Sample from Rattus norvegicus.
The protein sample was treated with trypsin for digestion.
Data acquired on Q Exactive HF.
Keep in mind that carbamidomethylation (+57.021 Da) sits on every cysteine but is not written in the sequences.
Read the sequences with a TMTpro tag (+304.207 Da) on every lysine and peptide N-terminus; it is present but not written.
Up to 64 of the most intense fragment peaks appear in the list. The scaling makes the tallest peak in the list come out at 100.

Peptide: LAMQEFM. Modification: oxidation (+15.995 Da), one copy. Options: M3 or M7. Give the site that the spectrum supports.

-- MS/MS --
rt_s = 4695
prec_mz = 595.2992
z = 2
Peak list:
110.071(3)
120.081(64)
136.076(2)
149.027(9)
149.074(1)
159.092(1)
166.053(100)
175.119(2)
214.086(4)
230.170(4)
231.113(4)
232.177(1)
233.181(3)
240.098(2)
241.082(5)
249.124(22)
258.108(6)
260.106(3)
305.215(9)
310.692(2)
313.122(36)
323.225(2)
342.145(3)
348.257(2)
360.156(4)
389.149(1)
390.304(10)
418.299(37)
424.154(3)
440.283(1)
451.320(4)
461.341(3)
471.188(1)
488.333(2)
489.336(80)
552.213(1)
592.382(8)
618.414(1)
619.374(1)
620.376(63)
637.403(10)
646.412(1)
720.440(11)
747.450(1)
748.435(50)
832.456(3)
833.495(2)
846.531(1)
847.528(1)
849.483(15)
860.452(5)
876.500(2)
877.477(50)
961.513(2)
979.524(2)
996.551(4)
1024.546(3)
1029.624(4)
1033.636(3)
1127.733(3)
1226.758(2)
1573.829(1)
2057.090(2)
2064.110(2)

Modification site M7, peptide LAMQEFM[Oxidation]. Fits M7, not M3: y_1 at 166.053, b_3 at 620.376 and b_5 at 877.477.

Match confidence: secure, 99%
Labelled peaks: y_1 = 166.053, y_2 = 313.122, b_1 = 418.299, b_2 = 489.336, b_3 = 620.376, b_4 = 748.435, b_5 = 877.477, b_6 = 1024.546, y_2-64 = 249.124, y_3-18 = 424.154, y_4-18 = 552.213, b_5-17 = 860.452, a_1 = 390.304, a_2 = 461.341, a_3 = 592.382, a_4 = 720.440, a_5 = 849.483, a_6 = 996.551, internal QE-18 = 240.098, internal QE = 258.108, internal MQ = 260.106, internal MQE = 389.149, F immonium = 120.081, tag ion = 305.215